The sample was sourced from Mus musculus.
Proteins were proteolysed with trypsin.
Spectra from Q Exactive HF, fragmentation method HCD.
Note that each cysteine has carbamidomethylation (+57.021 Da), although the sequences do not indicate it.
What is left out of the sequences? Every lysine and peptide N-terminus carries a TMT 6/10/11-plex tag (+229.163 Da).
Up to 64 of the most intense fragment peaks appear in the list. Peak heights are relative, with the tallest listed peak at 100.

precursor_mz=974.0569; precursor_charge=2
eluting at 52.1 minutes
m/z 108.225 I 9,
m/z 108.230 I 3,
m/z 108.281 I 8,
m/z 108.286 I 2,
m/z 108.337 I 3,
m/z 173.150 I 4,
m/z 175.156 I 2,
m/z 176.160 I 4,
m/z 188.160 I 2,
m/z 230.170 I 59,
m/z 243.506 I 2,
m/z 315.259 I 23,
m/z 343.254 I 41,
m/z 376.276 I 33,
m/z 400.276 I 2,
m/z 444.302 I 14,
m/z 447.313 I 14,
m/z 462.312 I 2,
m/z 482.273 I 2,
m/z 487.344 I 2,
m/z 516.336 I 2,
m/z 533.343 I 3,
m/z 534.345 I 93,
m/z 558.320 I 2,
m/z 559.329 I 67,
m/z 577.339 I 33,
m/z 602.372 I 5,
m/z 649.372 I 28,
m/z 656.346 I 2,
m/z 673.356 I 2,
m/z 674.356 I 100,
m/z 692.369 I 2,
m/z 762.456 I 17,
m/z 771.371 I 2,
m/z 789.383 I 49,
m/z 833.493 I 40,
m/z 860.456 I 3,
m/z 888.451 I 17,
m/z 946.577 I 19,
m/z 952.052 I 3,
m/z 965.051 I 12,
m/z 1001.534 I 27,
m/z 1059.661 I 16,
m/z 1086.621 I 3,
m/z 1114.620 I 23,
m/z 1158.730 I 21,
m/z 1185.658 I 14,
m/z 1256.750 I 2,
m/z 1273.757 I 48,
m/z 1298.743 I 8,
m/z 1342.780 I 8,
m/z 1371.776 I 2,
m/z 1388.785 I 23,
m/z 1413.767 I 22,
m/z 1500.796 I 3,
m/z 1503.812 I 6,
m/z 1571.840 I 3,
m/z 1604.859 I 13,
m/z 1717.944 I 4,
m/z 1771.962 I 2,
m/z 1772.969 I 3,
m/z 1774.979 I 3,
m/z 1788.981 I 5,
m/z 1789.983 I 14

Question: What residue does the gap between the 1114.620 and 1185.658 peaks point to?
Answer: Measured gap 71.038 versus residue mass 71.037: a match to alanine (A).

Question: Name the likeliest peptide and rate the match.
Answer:
1) ITDN[+0.9840]DVLIAIDSAK (prob. 99%)

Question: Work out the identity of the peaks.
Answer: 674.36 -> b4, 534.35 -> y3, 559.33 -> b3, 230.17 -> tag ion, 789.38 -> b5, 1273.76 -> y10, 343.25 -> b1, 833.49 -> y6, 376.28 -> y1, 649.37 -> y4, 1001.53 -> b7, 1388.79 -> y11, 1114.62 -> b8, 315.26 -> a1, 1413.77 -> b11, 1158.73 -> y9, 946.58 -> y7, 888.45 -> b6, 762.46 -> y5, 1059.66 -> y8, 444.30 -> b2, 447.31 -> y2, 1185.66 -> b9, 1604.86 -> y13, 965.05 -> p-H2O++, 1298.74 -> b10, 1503.81 -> y12, 1500.80 -> b12, 1086.62 -> a8, 860.46 -> a6, 1571.84 -> b13, 516.34 -> y3-H2O, 656.35 -> b4-H2O, 771.37 -> b5-H2O

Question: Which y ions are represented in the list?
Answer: y1, y2, y3, y4, y5, y6, y7, y8, y9, y10, y11, y12 and y13.

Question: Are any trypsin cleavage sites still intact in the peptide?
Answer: No missed cleavages.